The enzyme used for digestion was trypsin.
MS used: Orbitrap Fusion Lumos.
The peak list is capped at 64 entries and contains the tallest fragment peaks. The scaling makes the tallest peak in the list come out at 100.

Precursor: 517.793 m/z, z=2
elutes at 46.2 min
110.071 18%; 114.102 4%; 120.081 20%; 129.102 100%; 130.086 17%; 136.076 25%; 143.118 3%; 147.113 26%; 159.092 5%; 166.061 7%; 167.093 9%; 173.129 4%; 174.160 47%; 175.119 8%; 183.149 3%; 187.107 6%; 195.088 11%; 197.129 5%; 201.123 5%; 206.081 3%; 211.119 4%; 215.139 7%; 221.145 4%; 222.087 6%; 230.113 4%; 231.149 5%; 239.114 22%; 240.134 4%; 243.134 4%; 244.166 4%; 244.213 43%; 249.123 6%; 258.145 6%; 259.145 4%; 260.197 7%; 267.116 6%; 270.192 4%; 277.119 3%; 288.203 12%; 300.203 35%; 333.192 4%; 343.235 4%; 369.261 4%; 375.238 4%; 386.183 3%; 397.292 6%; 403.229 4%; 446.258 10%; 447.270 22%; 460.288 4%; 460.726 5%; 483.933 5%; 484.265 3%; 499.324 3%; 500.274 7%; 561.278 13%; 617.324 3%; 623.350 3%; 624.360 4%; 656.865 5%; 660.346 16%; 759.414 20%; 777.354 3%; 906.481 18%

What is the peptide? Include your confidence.
KFVVGGNWK, probability 0.99

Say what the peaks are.
  129.102 y1-H2O
  147.113 y1
  759.414 y7
  120.081 immonium F
  906.481 y8
  130.086 y1-NH3
  660.346 y6
  561.278 y5
  159.092 immonium W
  375.238 b3
  333.192 y2
  259.145 b2-NH3

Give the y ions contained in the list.
y1, y2, y5, y6, y7 and y8.

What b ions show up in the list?
b3.

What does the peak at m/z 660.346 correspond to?
Ion: y6. m/z: 660.346. Corresponds to the last 6 residues (VGGNWK), charge 1+.

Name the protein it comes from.
Triosephosphate isomerase (TPI, O02611), residues 5 to 13.